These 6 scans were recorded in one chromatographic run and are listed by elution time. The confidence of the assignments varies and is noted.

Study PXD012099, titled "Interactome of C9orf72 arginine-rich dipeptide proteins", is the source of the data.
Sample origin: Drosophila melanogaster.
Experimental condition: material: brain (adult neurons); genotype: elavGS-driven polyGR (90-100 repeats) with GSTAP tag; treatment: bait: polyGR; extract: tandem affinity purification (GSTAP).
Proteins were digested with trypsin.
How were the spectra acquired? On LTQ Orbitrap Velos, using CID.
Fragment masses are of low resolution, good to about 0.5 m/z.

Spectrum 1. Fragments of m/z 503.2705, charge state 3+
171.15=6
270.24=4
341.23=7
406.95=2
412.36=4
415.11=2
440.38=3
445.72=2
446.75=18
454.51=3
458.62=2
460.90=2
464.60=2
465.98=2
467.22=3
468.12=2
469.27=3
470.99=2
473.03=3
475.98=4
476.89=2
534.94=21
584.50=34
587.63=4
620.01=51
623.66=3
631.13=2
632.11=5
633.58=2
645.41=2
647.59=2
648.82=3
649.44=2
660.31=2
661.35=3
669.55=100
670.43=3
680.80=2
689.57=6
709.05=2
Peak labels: nothing assigned
Interpretation: no confident match

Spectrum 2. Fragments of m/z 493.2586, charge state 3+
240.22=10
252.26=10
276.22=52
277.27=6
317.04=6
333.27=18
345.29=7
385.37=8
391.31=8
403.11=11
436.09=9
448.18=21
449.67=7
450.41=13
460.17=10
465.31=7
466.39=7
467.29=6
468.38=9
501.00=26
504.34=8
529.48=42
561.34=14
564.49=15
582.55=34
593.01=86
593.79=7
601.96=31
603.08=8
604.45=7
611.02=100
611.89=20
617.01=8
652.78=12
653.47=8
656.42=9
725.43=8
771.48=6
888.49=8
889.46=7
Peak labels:
- y2, 276.22
- y5++, 345.29
- y6++ or b3-H2O, 403.11
- y3, 448.18
- b4-H2O, 460.17
- y8++, 501.00
- y9++, 529.48
- y4, 561.34
- b10-H2O++, 593.01
- b10++, 601.96
- y10++, 611.02
- b11++, 652.78
- b6-H2O, 656.42
- b7-H2O, 771.48
Interpretation: EKYGPVDKLD(cam)TR 0.70

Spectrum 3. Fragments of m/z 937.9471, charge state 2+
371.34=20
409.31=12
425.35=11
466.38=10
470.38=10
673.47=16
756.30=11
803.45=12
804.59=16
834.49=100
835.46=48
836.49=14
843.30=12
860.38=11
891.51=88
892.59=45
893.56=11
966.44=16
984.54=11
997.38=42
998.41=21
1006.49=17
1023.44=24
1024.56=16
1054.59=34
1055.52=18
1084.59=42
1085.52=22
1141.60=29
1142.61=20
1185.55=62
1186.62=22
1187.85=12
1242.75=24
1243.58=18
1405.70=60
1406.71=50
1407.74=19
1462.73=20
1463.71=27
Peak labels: nothing assigned
Interpretation: unassigned

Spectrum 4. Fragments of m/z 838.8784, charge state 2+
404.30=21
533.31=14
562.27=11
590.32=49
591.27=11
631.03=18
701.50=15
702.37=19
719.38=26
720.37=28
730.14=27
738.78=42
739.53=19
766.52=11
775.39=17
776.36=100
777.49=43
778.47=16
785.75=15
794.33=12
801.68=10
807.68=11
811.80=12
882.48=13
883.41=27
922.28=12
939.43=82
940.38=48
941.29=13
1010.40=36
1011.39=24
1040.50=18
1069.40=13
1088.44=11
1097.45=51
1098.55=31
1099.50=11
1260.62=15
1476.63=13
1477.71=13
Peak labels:
- y3, 404.30
- b5-H2O, 562.27
- y4, 590.32
- y4 M+1, 591.27
- y9++, 631.03
- b7-H2O, 720.37
- y11++, 738.78
- y5, 776.36
- y5 M+1, 777.49
- b8-H2O, 883.41
- y6, 939.43
- y6 M+1, 940.38
- y7, 1010.40
- y7 M+1, 1011.39
- b9-H2O, 1069.40
- y8, 1097.45
- y8 M+1, 1098.55
- y9, 1260.62
- y11, 1476.63
- y11 M+1, 1477.71
Interpretation: TVSEYSAYWE(cam)QTR 0.75

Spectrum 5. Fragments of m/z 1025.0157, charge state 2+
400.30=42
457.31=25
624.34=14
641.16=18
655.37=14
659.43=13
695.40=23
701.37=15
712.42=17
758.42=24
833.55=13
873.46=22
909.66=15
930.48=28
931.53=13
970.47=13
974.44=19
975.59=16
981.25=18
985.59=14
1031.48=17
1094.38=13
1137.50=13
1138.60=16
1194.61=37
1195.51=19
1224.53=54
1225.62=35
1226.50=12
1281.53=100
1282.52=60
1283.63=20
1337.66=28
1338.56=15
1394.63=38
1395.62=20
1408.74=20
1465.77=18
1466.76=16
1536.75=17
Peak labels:
- y3, 400.30
- b8, 655.37
- y5, 659.43
- y6, 758.42
- y15++, 833.55
- y7, 873.46
- y8, 930.48
- y8 M+1, 931.53
- y9, 1031.48
- y10, 1194.61
- y10 M+1, 1195.51
- y11, 1281.53
- y11 M+1, 1282.52
- y12, 1394.63
- y12 M+1, 1395.62
- y13, 1465.77
- y13 M+1, 1466.76
- y14, 1536.75
Interpretation: AGGVVEAAISYTGDVSD(cam)PKR 0.50; AGGVVEAAISYTGD(cam)VSDPKR 0.15
Same sequence; the site is what is uncertain.

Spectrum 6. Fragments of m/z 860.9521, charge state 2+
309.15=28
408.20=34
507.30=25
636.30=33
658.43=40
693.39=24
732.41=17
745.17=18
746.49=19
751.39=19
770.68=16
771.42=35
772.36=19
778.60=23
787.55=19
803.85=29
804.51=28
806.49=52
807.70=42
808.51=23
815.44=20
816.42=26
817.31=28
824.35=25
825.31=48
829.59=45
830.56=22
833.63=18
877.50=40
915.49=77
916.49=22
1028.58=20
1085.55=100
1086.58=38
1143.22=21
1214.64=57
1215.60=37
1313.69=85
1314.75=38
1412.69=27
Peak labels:
- y5, 658.43
- b5, 693.39
- y12++, 751.39
- b6, 806.49
- y7, 915.49
- y7 M+1, 916.49
- y8, 1028.58
Interpretation: (cam)-YVLEMLEQIQELR 0.20; YVLE(cam)MLEQIQELR 0.10
Same sequence; the site is what is uncertain.